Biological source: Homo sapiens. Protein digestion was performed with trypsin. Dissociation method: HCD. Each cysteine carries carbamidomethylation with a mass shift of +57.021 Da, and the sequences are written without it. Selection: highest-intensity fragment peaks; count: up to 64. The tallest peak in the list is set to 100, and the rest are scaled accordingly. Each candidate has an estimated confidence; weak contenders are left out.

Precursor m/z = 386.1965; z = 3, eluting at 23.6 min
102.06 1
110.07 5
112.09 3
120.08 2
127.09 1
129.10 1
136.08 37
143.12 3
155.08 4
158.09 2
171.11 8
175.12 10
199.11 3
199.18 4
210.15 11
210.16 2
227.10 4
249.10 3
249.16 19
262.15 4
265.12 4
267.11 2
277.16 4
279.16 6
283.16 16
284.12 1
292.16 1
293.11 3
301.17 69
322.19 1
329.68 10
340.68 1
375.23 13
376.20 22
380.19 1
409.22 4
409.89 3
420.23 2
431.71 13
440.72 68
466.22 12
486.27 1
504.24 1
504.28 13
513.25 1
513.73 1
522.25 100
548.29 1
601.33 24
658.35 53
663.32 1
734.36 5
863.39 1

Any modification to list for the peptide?
No modifications to list.

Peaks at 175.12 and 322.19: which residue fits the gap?
Gap: 147.07 | Match: phenylalanine (F) | Residue mass: 147.07

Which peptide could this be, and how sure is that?
LYEADRSFR
Estimated probability: 99%

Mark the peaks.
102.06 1 immonium E
110.07 5 unknown
112.09 3 immonium R-NH3
120.08 2 immonium F
127.09 1 unknown
129.10 1 unknown
136.08 37 immonium Y
143.12 3 unknown
155.08 4 unknown
158.09 2 y1-NH3
171.11 8 unknown
175.12 10 y1
199.11 3 unknown
199.18 4 unknown
210.15 11 unknown
210.16 2 unknown
227.10 4 unknown
249.10 3 unknown
249.16 19 a2
262.15 4 unknown
265.12 4 int. YE-CO
267.11 2 unknown
277.16 4 b2
279.16 6 unknown
283.16 16 y4 2+
284.12 1 unknown
292.16 1 unknown
293.11 3 int. YE
301.17 69 unknown
322.19 1 y2
329.68 10 unknown
340.68 1 y5 2+
375.23 13 unknown
376.20 22 y6 2+
380.19 1 precursor-H2O 3+
409.22 4 y3
409.89 3 unknown
420.23 2 unknown
431.71 13 y7-H2O 2+
440.72 68 y7 2+
466.22 12 unknown
486.27 1 unknown
504.24 1 unknown
504.28 13 unknown
513.25 1 y8-H2O 2+
513.73 1 y8-NH3 2+
522.25 100 y8 2+
548.29 1 y4-NH3
601.33 24 unknown
658.35 53 unknown
663.32 1 y5-NH3
734.36 5 y6-NH3
863.39 1 y7-NH3

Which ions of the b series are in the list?
b2.

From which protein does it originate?
Autism susceptibility gene 2 protein (AUTS2, Q8WXX7), residues 1109 to 1117.

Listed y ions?
y1, y2, y3, y4, y5, y6, y7 and y8.

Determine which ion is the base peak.
The peak at m/z 522.25 comes from y8 2+, that is, the last 8 residues (YEADRSFR), charge 2+.